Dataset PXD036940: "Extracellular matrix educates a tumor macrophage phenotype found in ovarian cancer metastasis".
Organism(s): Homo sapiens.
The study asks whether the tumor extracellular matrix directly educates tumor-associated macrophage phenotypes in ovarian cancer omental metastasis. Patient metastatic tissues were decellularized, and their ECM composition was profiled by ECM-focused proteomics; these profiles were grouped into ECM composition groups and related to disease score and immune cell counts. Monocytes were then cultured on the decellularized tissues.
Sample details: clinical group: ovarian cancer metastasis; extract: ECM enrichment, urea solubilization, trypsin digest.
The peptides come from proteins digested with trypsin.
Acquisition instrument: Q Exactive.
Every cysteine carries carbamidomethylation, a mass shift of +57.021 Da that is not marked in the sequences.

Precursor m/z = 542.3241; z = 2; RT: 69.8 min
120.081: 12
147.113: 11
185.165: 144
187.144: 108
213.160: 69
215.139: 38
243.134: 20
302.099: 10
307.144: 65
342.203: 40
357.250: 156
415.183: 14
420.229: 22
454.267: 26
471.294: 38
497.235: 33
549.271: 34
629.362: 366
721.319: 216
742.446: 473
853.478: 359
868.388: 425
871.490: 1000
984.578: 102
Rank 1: VIELGTNPLK - confident
Mods: none; Elemental formula: C49H86N12O15; Theoretical neutral mass: 1082.6336 Da; Matched intensity: 75%; Backbone bonds with an ion: 7 of 9; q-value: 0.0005; Protein: Decorin (DCN, P07585); Observed mass: 1082.634 Da; Termini: one end was not made by the enzyme; Order not shown by the fragments: G5-T6, P8-L9
Identified fragments:
- 871.490: y8
- 742.446: y7
- 629.362: y6
- 853.478: y8-H2O
- 357.250: y3
- 185.165: a2
- 984.578: y9
- 213.160: b2
- 342.203: b3
- 471.294: y4
- 215.139: int. IE-CO
- 454.267: y4-NH3
- 243.134: int. IE
- 147.113: y1